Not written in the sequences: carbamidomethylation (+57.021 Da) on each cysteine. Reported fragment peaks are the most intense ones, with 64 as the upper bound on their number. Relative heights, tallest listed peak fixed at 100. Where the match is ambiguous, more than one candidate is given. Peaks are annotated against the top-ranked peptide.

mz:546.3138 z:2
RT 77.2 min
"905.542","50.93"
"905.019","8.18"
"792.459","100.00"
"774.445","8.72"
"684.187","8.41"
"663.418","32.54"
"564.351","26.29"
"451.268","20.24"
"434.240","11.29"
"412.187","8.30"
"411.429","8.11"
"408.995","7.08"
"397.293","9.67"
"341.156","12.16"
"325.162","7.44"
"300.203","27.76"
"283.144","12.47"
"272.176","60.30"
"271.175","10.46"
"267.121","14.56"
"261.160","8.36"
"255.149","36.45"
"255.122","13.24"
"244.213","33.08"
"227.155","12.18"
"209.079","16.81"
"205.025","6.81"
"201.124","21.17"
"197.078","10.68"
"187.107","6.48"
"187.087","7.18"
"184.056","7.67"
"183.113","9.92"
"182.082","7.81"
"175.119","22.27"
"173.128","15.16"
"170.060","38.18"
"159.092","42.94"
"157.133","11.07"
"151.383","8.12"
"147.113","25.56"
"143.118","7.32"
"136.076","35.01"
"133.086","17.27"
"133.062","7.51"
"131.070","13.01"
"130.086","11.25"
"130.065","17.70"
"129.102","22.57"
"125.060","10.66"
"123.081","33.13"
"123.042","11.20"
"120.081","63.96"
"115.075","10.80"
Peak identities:
mz,ion
175.119,y1
451.268,y3
564.351,y4
663.418,y5
792.459,y6
905.542,y7
271.175,y2-17
434.240,y3-17
774.445,y6-18
272.176,a2
136.076,imm(Y)
159.092,imm(W)
Peptide: WLEVIYLR
Probability: 90%
Backbone bonds with an ion: 6 of 7
Source protein: Leucine rich repeat protein (EHI_042890, C4M657)
Position in protein: 570-577
Protein's organism: Entamoeba histolytica
Neutral mass: 1090.613 Da
Residues the ladder does not order: Y6-L7

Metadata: The analysed material came from Entamoeba histolytica HM-1:IMSS. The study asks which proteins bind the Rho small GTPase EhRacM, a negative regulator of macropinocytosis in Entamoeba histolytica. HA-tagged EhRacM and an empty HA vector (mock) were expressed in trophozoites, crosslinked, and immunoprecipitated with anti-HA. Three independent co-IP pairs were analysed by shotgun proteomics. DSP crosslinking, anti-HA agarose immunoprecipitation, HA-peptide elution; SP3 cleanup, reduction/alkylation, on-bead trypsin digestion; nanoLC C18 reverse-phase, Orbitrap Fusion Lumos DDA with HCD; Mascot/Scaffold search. Sample conditions: strain: HM-1:IMSS; material: trophozoites; genotype: HA-EhRacM overexpression; treatment: DSP crosslinking; medium: BIS medium; extract: anti-HA co-immunoprecipitation eluate. The digestion used trypsin. What were the spectra measured on? Orbitrap Fusion Lumos.